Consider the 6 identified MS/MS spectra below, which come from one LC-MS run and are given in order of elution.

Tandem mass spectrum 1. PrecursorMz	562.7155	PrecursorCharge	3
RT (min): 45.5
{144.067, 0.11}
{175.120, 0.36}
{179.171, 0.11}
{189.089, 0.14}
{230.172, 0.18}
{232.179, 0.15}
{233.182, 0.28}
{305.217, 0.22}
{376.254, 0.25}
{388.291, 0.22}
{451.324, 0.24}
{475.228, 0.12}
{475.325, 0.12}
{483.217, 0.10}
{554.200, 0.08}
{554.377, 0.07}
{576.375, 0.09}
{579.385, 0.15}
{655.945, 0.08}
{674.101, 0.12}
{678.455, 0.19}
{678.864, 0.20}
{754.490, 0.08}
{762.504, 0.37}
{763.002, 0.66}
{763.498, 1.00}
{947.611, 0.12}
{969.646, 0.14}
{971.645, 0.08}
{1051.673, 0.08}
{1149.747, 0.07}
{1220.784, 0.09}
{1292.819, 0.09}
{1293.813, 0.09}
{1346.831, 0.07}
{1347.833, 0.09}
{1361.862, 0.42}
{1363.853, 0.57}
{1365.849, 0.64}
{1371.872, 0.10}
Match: [TMTpro]-AVTK[TMTpro]VQK[TMTpro]
Confidence: confident, 99%
Next best: -
Error: +13.4 ppm | Share of listed intensity explained: 17% | Bonds covered: 6 of 6 | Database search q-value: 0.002 | Neutral mass: 1685.125 Da
Peak assignments: 305.22 (whole tag); 376.25 (b1); 451.32 (y1); 475.33 (b2); 554.38 (b5++); 576.38 (b3); 579.39 (y2); 655.95 (y6++); 678.46 (y3)

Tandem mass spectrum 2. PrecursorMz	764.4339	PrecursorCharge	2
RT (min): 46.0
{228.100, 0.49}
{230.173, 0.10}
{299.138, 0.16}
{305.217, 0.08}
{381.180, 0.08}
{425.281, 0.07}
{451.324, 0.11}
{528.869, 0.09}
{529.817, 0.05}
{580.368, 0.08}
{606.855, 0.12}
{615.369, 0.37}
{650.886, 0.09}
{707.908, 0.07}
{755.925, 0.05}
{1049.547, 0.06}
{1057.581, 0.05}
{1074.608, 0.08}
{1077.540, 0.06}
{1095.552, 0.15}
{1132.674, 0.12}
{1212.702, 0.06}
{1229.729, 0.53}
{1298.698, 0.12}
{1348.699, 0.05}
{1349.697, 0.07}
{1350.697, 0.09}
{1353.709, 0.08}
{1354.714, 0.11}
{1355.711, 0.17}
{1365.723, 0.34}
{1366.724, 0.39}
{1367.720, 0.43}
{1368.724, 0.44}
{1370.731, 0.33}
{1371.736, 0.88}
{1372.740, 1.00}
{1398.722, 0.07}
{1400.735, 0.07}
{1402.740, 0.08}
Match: [Acetyl]-ANAPGPEIREK[TMTpro]
Confidence: confident, 99%
Next best: -
Error: +10.1 ppm | Share of listed intensity explained: 33% | Bonds covered: 6 of 10 | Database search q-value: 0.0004 | Protein: KIF-binding protein (Kifbp, Q6ZPU9) | Residues: 2-12 | Neutral mass: 1526.853 Da
Peak assignments: 228.10 (b2); 299.14 (b3); 305.22 (whole tag); 381.18 (internal PGPE); 451.32 (y1); 529.82 (y6-NH3++); 580.37 (y2); 606.86 (y8-NH3++); 615.37 (y8++); 650.89 (y9++); 707.91 (y10++); 755.93 (parent-NH3++); 1049.55 (a10); 1077.54 (b10); 1132.67 (y7); 1212.70 (y8-NH3); 1229.73 (y8)

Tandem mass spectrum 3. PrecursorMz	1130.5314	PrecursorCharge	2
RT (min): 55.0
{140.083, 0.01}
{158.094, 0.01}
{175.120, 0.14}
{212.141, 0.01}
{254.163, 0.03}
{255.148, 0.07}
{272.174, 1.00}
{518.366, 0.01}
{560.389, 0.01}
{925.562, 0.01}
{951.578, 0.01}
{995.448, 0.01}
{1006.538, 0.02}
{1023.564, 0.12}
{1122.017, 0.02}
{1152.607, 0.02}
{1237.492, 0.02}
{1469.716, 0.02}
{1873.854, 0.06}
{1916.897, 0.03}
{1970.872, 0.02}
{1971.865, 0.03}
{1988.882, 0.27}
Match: [TMTpro]-VRGQYDEMGESMADDPR
Confidence: fairly confident, 90%
Next best: -
Error: +11.6 ppm | Share of listed intensity explained: 95% | Bonds covered: 7 of 16 | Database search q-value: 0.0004 | Protein: Protein piccolo (Pclo, Q9QYX7) | Residues: 3348-3364 | Neutral mass: 2259.048 Da
Peak assignments: 158.09 (y1-NH3); 175.12 (y1); 254.16 (y2-H2O); 255.15 (y2-NH3); 272.17 (y2); 560.39 (b2); 1006.54 (b6-NH3); 1023.56 (b6); 1122.02 (parent-NH3++); 1152.61 (b7); 1237.49 (y11); 1469.72 (b10); 1873.85 (b14); 1970.87 (b15-H2O); 1971.87 (b15-NH3); 1988.88 (b15)

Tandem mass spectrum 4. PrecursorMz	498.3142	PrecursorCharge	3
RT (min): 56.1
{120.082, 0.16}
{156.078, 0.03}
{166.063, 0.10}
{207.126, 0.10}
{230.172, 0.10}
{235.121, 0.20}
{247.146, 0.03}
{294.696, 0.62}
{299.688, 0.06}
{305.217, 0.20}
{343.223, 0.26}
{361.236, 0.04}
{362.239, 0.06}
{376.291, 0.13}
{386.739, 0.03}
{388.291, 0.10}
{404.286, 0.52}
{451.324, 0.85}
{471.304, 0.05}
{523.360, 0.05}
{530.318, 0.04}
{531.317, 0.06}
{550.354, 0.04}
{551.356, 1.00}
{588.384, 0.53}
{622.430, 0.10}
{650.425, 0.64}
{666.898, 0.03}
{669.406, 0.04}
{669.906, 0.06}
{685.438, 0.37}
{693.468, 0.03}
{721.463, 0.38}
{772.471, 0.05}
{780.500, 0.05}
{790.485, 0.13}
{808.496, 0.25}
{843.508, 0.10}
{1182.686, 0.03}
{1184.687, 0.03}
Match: [TMTpro]-VFVASPHK[TMTpro]
Confidence: confident, 99%
Next best: -
Error: +10.0 ppm | Share of listed intensity explained: 88% | Bonds covered: 7 of 7 | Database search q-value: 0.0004 | Protein: Calcium-binding protein 39-like (Cab39l, Q9DB16) | Residues: 279-286 | Neutral mass: 1491.921 Da
Peak assignments: 120.08 (F immonium); 207.13 (internal PH-CO); 235.12 (internal PH); 247.15 (internal FV); 294.70 (y2++); 305.22 (whole tag); 343.22 (y3++); 376.29 (a1); 386.74 (y4++); 404.29 (b1); 451.32 (y1); 523.36 (a2); 551.36 (b2); 588.38 (y2); 622.43 (a3); 650.43 (b3); 685.44 (y3); 693.47 (a4); 721.46 (b4); 772.47 (y4); 780.50 (a5); 790.49 (b5-H2O); 808.50 (b5); 843.51 (y5)

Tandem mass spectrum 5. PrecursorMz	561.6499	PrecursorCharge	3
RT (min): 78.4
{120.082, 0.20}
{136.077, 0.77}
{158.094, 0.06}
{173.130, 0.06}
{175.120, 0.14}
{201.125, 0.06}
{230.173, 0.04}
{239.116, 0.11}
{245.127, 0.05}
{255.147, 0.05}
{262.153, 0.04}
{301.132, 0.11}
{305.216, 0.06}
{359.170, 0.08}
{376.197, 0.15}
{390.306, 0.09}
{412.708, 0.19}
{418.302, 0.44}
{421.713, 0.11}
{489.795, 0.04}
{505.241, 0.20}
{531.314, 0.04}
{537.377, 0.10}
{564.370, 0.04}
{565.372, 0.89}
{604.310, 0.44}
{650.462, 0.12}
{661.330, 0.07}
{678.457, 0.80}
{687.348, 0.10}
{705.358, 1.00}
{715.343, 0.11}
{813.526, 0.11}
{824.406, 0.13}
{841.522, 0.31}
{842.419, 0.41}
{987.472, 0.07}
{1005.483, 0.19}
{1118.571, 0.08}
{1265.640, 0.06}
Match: [TMTpro]-LFLYHTVENSR
Confidence: confident, 99%
Next best: -
Error: +9.9 ppm | Share of listed intensity explained: 96% | Bonds covered: 10 of 10 | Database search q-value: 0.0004 | Protein: Ribosomal oxygenase 1 (Riox1, Q9JJF3) | Residues: 527-537 | Neutral mass: 1681.928 Da
Peak assignments: 120.08 (F immonium); 136.08 (Y immonium); 158.09 (y1-NH3); 173.13 (internal TV-CO); 175.12 (y1); 201.13 (internal TV); 239.12 (internal HT); 245.13 (y2-NH3); 262.15 (y2); 301.13 (internal YH); 305.22 (whole tag); 359.17 (y3-NH3); 376.20 (y3); 390.31 (a1); 412.71 (y7-H2O++); 418.30 (b1); 421.71 (y7++); 489.80 (b5++); 505.24 (y4); 531.31 (b6-H2O++); 537.38 (a2); 565.37 (b2); 604.31 (y5); 650.46 (a3); 678.46 (b3); 687.35 (y6-H2O); 705.36 (y6); 813.53 (a4); 824.41 (y7-H2O); 841.52 (b4); 842.42 (y7); 987.47 (y8-H2O); 1005.48 (y8); 1118.57 (y9); 1265.64 (y10)

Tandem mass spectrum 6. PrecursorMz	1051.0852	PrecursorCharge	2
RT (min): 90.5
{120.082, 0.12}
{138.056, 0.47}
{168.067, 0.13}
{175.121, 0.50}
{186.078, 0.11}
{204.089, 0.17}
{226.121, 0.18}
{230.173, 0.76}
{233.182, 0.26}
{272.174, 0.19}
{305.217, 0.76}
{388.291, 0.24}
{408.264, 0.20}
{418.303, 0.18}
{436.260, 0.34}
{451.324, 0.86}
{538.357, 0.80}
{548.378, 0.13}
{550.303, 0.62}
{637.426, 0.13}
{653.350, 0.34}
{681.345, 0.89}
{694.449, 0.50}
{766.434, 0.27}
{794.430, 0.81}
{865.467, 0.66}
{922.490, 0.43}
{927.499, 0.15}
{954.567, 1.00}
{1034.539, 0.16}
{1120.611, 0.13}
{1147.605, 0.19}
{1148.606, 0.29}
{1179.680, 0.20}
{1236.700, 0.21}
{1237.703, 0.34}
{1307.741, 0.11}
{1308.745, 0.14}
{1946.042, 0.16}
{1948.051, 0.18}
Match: [TMTpro]-MNMLAGPQPYGVSK[TMTpro]
Confidence: confident, 99%
Next best: -
Error: +9.6 ppm | Share of listed intensity explained: 67% | Bonds covered: 11 of 13 | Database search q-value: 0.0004 | Protein: 182 kDa tankyrase-1-binding protein (Tnks1bp1, P58871) | Residues: 81-94 | Neutral mass: 2100.156 Da
Peak assignments: 226.12 (internal PQ); 305.22 (whole tag); 408.26 (a1); 436.26 (b1); 451.32 (y1); 538.36 (y2); 550.30 (b2); 637.43 (y3); 653.35 (a3); 681.35 (b3); 694.45 (y4); 766.43 (a4); 794.43 (b4); 865.47 (b5); 922.49 (b6); 954.57 (y6); 1147.61 (b8); 1179.68 (y8); 1236.70 (y9); 1307.74 (y10); 1308.75 (y10 M+1)

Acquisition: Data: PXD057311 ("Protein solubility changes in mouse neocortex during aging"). This one is from Mus musculus. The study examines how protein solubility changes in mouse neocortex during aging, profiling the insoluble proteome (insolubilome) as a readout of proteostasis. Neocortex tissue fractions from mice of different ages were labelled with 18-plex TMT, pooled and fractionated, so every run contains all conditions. Sample conditions: run type: fraction series; material: neocortex; fraction: basic pH fraction 30. The digestion used trypsin. Note that the data were acquired on Orbitrap Exploris 480 with HCD fragmentation.